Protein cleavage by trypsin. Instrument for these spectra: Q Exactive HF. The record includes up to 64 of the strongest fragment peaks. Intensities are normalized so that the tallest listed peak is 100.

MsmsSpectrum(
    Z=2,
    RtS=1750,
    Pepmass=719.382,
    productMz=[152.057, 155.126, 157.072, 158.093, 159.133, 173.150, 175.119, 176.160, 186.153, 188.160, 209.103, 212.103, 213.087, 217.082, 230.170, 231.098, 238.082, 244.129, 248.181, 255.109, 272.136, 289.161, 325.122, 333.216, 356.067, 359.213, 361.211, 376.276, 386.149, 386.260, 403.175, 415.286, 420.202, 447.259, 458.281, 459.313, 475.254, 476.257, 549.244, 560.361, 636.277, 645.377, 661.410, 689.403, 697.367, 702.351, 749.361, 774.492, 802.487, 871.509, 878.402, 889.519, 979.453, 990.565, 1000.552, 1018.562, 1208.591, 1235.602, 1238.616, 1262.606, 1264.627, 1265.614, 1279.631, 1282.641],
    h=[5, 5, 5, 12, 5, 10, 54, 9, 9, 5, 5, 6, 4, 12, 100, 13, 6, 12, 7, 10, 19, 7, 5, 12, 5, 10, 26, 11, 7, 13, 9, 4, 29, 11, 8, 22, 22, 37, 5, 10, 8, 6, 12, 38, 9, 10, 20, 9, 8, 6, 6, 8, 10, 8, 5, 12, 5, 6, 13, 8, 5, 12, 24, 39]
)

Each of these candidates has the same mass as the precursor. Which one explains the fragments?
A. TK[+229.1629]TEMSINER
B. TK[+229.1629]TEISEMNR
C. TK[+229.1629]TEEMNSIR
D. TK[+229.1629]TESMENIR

TK[+229.1629]TEISEMNR, candidate B. Matching the b and y ions to the spectrum gives 7 for A, 14 for B, 8 for C and 7 for D.

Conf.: very high
Fragment annotation: {"230.170": "intact tag", "175.119": "y1", "689.403": "b4", "420.202": "y3", "459.313": "b2", "749.361": "y6", "272.136": "y2-NH3", "1018.562": "b7", "158.093": "y1-NH3", "661.410": "a4", "560.361": "b3", "979.453": "y8", "403.175": "y3-NH3", "774.492": "a5", "802.487": "b5", "889.519": "b6", "636.277": "y5", "990.565": "a7", "289.161": "y2", "871.509": "b6-H2O", "878.402": "y7", "1000.552": "b7-H2O", "549.244": "y4"}